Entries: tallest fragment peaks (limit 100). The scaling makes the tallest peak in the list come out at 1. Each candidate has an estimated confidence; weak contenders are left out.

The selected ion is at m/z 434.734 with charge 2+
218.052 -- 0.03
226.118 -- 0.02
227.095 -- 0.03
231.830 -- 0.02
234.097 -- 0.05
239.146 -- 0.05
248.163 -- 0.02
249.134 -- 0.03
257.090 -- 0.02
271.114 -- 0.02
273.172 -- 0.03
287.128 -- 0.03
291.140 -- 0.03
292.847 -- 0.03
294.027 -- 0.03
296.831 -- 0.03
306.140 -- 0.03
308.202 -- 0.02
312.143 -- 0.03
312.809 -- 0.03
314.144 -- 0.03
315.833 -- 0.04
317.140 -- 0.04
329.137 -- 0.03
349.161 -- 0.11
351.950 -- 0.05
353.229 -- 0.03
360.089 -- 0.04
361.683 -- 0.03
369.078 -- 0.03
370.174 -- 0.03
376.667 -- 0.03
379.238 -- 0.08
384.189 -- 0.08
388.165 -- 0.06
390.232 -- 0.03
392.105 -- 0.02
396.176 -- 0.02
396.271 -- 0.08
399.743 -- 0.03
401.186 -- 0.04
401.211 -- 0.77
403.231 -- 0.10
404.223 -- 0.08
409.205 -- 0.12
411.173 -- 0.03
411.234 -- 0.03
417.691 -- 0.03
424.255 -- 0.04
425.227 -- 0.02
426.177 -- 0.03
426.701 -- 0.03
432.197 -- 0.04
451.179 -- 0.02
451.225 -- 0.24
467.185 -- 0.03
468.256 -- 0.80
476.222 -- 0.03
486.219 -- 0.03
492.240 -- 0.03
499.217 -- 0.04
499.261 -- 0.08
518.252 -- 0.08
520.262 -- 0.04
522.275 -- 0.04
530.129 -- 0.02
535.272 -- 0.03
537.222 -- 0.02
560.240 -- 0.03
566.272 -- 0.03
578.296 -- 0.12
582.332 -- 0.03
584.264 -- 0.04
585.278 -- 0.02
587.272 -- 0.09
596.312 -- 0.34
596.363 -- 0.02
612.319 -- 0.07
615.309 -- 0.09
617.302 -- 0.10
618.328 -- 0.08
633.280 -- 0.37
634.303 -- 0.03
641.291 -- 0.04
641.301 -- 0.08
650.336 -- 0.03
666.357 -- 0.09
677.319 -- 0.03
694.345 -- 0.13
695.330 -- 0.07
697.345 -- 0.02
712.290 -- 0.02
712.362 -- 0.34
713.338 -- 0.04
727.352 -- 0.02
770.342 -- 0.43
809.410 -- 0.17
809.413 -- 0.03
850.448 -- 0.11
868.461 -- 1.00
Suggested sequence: RPVDPER
Match confidence: 0.95
Close rivals: none close
Mods: none
Elemental formula: C36H61N13O12
Monoisotopic mass: 867.4563 Da
Matched intensity: 45%
Cleavages seen: 5 of 6
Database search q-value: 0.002
From protein: Transcriptional repressor NrdR (nrdR, B8H533)
Observed mass: 867.453 Da
Residues the ladder does not order: P5-E6
Identified fragments: 401.211 (y3 +PER), 615.309 (y5 +VD), 712.362 (y6 +P), 353.229 (b3 +RPV), 468.256 (b4 +D), 694.345 (b6 +PE), 384.189 (y3-17), 499.217 (y4-17), 695.330 (y6-17), 451.225 (b4-17), 226.118 (b4-17^2), 677.319 (b6-17), 666.357 (a6), 868.461 (p), 409.205 (internal-PVDP)

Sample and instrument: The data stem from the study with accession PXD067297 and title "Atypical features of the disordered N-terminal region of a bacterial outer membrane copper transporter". The sample was taken from Caulobacter vibrioides NA1000. Sample conditions: strain: NA1000; medium: PYE. Proteins were digested with trypsin. Spectra from timsTOF Pro.